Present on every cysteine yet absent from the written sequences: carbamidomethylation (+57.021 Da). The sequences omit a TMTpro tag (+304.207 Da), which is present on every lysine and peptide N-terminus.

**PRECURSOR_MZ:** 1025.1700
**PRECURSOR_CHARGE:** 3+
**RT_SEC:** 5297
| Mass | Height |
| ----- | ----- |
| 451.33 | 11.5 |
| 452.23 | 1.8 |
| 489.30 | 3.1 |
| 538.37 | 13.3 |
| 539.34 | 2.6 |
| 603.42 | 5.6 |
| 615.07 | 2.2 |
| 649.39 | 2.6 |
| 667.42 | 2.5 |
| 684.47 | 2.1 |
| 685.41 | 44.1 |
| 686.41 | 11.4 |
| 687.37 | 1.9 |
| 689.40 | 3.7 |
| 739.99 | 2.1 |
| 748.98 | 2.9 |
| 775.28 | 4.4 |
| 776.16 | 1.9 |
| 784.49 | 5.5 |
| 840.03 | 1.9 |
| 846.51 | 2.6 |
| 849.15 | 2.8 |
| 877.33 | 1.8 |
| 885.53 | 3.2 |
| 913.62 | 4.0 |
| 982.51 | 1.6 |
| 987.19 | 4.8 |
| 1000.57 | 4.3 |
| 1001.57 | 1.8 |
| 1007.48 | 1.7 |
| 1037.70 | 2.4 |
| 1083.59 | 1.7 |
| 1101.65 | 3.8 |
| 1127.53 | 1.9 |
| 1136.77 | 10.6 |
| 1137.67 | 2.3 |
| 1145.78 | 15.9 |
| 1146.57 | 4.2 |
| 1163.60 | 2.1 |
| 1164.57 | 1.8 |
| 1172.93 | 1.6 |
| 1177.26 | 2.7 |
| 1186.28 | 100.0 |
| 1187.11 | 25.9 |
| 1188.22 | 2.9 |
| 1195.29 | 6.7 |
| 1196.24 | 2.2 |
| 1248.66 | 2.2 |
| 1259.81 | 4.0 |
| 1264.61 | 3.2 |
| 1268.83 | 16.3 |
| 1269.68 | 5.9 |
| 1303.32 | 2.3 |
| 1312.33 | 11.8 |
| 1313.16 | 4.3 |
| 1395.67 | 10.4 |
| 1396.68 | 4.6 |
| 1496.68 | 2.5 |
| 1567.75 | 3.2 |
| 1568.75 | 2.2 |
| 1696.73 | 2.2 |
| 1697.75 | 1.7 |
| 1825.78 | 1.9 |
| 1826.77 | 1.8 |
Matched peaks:
y1	451.33
y2	538.37
y3	685.41
y4	784.49
y5	885.53
y6	1000.57
y7	1101.65
y8	1248.66
y9 2+	689.40
b2	489.30
b3	603.42
b8	1163.60
b9	1264.61
b10	1395.67
b11	1496.68
b11 2+	748.98
b12	1567.75
b13	1696.73
b13 2+	849.15
b14	1825.78
b14 2+	913.62
b15 2+	987.19
b16 2+	1037.70
b18 2+	1145.78
b19 2+	1195.29
b20 2+	1268.83
b21 2+	1312.33
y3-H2O	667.42
b11-H2O 2+	739.99
b18-H2O 2+	1136.77
b19-H2O 2+	1186.28
y1 M+1	452.23
y2 M+1	539.34
y3 M+1	686.41
y6 M+1	1001.57
b8 M+1	1164.57
b10 M+1	1396.68
b12 M+1	1568.75
b13 M+1	1697.75
b14 M+1	1826.77
Rank 1: AINPCSDTTMTAEEFTDTVFSK - 99%
Elemental formula: C120[13C]14H211N27[15N]4O46S2 | Cleavages seen: 16 of 21 | From protein: Guanylyl cyclase-activating protein 1 (GUCA1A, P43080) | Position in protein: 121-142 | Taxon: Homo sapiens | Neutral mass: 3072.488 Da | Order not shown by the fragments: A1-I2, P4-T8

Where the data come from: The biological source of the sample is Homo sapiens. Sample details: material: retina (macular punch inferior to fovea); mixed in multiplex: post-mortem interval 12 h and 18 h, 7 donors; fraction: high pH fraction 27% acetonitrile. Proteolysis: trypsin. Spectra were acquired by CID fragmentation; the instrument was Orbitrap Eclipse. Low-resolution MS/MS; allow 0.5 m/z on fragment masses.